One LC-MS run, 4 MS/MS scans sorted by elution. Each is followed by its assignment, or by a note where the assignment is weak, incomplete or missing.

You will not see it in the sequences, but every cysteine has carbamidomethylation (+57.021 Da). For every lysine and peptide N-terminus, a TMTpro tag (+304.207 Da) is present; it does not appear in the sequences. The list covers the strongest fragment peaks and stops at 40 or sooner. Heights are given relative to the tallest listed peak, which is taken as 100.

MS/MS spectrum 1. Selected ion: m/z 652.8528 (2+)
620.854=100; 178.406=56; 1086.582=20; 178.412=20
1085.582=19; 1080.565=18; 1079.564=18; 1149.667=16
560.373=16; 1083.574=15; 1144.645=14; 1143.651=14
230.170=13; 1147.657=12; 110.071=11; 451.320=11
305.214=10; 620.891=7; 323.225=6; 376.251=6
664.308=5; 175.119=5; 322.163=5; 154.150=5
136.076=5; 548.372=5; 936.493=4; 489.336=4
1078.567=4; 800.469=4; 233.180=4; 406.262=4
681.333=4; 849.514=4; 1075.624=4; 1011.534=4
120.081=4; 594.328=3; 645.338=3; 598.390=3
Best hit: ALAPM(+15.99)YYR
Probability: 50%
Observed mass: 1303.691 Da
What each peak is: 175.119: y1; 376.251: b1; 489.336: b2; 560.373: b3; 681.333: y5-CH4SO; 620.854: p-CH4SO 2+; 136.076: immonium Y; 305.214: cleaved tag

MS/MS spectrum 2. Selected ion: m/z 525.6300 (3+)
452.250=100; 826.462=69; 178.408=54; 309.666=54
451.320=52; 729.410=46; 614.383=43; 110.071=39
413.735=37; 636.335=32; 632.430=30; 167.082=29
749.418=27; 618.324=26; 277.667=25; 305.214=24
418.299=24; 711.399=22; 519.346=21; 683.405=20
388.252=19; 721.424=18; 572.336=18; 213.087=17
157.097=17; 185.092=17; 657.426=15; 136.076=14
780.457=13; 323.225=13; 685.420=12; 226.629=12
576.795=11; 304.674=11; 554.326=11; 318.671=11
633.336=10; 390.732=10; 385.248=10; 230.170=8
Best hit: M(+15.99)SPPLDYK
Probability: 50%
Other possibilities: M(+15.99)SPLPDYK (30%)
The peaks leave doubt about the order of one residue pair.
Observed mass: 1573.868 Da
What each peak is (top candidate): 451.320: y1; 614.383: y2; 729.410: y3; 452.250: b1; 636.335: b3; 711.399: y3-H2O; 572.336: b3-CH4SO; 618.324: b3-H2O; 136.076: immonium Y; 305.214: cleaved tag

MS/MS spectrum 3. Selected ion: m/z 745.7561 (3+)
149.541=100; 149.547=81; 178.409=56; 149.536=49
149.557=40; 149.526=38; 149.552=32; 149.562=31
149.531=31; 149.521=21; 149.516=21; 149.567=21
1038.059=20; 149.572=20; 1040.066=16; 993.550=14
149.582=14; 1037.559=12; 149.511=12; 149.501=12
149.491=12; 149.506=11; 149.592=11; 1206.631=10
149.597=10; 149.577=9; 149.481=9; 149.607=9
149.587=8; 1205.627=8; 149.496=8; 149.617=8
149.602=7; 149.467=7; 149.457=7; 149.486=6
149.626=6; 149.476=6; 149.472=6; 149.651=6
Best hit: unknown
Observed mass: 2234.246 Da

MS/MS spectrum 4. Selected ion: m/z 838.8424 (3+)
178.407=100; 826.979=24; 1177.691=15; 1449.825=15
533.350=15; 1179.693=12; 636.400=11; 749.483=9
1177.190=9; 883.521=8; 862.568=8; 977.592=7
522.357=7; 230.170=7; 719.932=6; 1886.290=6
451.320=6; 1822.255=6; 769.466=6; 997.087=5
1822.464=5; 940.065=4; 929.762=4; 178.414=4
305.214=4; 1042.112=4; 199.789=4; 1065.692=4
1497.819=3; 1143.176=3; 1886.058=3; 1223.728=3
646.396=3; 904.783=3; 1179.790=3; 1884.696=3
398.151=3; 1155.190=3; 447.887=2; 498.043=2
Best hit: no reliable match
Observed mass: 2513.505 Da

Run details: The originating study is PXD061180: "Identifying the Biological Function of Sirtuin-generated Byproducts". Source organism: Homo sapiens. Sample details: strain: HCT116; material: cell lysate; extract: soluble fraction after 48-58 °C heat gradient; multiplexed treatments: water control, O-acetyl-ADP-ribose, ADP-ribose, nicotinamide, NAD, AMP (1 mM each). Cleavage enzyme: trypsin. MS instrument: Orbitrap Fusion Lumos | fragmentation: HCD.